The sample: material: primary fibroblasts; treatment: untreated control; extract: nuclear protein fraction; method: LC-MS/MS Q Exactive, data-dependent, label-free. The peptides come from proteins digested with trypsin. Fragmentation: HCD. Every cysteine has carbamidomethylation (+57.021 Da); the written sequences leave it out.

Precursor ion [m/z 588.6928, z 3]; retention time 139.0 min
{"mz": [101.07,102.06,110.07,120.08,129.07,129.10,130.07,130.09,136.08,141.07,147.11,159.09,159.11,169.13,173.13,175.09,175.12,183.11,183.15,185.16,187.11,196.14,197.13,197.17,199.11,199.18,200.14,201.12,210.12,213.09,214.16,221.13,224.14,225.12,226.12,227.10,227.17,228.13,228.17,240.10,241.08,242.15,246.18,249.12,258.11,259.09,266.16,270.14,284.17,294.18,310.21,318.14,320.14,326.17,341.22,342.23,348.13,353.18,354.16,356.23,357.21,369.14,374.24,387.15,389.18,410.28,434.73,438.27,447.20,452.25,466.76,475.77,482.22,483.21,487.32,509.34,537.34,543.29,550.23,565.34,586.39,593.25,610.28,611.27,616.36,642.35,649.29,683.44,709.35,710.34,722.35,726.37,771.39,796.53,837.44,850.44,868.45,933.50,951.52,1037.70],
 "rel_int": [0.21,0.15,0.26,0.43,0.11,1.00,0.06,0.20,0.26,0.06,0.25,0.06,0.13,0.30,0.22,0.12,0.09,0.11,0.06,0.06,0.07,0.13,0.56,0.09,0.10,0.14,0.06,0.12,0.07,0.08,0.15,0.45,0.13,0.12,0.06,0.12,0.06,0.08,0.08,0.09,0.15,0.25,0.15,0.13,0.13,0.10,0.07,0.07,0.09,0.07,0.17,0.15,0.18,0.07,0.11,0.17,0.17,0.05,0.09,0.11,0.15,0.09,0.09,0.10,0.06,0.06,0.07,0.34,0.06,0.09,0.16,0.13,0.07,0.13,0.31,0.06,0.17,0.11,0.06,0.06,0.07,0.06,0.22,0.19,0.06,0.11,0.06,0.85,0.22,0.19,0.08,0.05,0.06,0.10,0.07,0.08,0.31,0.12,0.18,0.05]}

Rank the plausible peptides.
#1 QLEEQVKLIPVLQVK (confidence 0.99)

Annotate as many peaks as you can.
* 101.07 = a1
* 102.06 = imm(E)
* 129.10 = y1-H2O
* 130.09 = y1-NH3
* 147.11 = y1
* 214.16 = a2
* 224.14 = b2-H2O
* 225.12 = b2-NH3
* 228.17 = y2-H2O
* 242.15 = b2
* 246.18 = y2
* 310.21 = int(IPV)
* 341.22 = int(VLQ)
* 342.23 = y6²⁺
* 353.18 = b3-H2O
* 354.16 = b3-NH3
* 356.23 = y3-H2O
* 357.21 = y3-NH3
* 369.14 = int(EEQ-H2O)
* 374.24 = y3
* 387.15 = int(EEQ)
* 438.27 = int(PVLQ)
* 475.77 = b8-H2O²⁺
* 482.22 = b4-H2O
* 483.21 = b4-NH3
* 487.32 = y4
* 537.34 = int(PVLQV)
* 586.39 = y5
* 610.28 = b5-H2O
* 611.27 = b5-NH3
* 683.44 = y6
* 709.35 = b6-H2O
* 710.34 = b6-NH3
* 796.53 = y7
* 837.44 = b7-H2O
* 951.52 = b8-NH3

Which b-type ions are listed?
b2.